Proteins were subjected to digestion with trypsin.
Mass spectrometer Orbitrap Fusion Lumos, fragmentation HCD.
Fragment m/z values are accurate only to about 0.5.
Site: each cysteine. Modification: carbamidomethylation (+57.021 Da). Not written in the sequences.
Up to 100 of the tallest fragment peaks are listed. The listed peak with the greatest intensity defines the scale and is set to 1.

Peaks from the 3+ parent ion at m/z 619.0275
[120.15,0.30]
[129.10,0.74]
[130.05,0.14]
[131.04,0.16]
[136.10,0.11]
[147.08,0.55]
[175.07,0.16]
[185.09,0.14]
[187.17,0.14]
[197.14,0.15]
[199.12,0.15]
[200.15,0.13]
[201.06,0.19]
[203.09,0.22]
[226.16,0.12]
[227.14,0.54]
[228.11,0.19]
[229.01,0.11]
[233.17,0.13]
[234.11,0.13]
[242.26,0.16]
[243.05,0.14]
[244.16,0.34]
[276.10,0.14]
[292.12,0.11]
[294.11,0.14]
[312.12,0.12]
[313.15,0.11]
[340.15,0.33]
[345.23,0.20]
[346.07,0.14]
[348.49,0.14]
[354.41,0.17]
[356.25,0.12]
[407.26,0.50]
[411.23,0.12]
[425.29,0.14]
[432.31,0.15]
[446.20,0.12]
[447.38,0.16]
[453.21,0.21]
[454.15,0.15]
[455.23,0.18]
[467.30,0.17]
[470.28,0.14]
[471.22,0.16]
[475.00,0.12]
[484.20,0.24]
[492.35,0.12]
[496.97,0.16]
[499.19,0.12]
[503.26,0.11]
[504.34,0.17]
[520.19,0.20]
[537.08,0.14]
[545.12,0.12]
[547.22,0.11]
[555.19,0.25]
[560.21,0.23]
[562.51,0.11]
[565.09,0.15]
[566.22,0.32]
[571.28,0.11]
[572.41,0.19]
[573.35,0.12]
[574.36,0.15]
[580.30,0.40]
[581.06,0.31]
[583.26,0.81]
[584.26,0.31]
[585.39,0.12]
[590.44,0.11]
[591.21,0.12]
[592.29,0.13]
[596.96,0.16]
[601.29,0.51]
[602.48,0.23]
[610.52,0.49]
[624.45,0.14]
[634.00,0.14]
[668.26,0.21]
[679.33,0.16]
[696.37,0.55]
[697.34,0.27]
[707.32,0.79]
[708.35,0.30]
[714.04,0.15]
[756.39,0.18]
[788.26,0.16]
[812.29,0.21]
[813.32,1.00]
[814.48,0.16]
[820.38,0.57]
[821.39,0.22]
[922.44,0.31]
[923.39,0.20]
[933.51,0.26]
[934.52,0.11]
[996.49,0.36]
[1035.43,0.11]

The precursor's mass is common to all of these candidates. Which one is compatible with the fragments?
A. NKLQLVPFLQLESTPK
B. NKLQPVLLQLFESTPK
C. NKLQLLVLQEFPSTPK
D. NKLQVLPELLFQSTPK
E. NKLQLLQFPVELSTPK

The answer is D, NKLQVLPELLFQSTPK.

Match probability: 99%
Explained peaks: immonium F = 120.15, y1-18 = 129.10, y1 = 147.08, y2 = 244.16, b5(2+) = 292.12, y3 = 345.23, b3 = 356.25, y4 = 432.31, y8(2+) or b4-17 = 467.30, b4 = 484.20, y5 = 560.21, y10(2+) = 580.30, b5 = 583.26, b5 M+1 = 584.26, b6-17 = 679.33, b6 = 696.37, b6 M+1 = 697.34, y6 = 707.32, y6 M+1 = 708.35, y7 = 820.38, y7 M+1 = 821.39, b8 = 922.44, b8 M+1 = 923.39, y8 = 933.51, y8 M+1 = 934.52